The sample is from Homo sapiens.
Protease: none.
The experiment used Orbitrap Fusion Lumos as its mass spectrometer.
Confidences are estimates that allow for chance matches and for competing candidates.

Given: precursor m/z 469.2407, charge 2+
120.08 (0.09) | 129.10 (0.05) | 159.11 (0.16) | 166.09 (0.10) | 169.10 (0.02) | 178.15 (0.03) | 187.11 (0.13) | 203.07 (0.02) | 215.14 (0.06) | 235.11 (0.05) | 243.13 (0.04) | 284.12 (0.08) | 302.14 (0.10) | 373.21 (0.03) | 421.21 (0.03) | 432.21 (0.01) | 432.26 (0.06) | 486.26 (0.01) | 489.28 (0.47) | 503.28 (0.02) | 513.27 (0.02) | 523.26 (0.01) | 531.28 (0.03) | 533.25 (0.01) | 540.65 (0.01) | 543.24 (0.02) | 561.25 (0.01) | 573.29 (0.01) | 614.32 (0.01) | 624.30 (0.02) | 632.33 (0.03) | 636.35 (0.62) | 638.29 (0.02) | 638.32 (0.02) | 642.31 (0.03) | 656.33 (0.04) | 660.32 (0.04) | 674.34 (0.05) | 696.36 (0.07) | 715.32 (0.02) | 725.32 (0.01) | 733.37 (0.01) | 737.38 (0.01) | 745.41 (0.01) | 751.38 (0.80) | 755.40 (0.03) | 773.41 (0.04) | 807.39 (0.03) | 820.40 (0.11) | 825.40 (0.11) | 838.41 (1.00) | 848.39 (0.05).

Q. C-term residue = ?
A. Leucine or isoleucine (L/I).

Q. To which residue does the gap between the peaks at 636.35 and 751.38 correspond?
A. Peak-to-peak difference 115.03; matches aspartate (D), residue mass 115.03.

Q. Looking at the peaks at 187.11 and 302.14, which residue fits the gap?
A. Measured gap 115.03 versus residue mass 115.03: a match to aspartate (D).

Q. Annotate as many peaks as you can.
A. 432.26 y4; 489.28 y5; 636.35 y6; 751.38 y7; 838.41 y8; 187.11 b2; 302.14 b3; 733.37 y7-H2O; 820.40 y8-H2O; 169.10 b2-H2O; 284.12 b3-H2O; 159.11 a2; 203.07 internal SD; 120.08 imm(F)

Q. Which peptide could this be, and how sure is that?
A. VSDFGGRSL
Conf.: secure
Also possible: none close
Further peaks fit a co-eluting peptide: IEDKSTVF [z=2] - 166.09 y1; 243.13 b2; 486.26 b4; 573.29 b5; 674.34 b6; 696.36 y6; 773.41 b7; 825.40 y7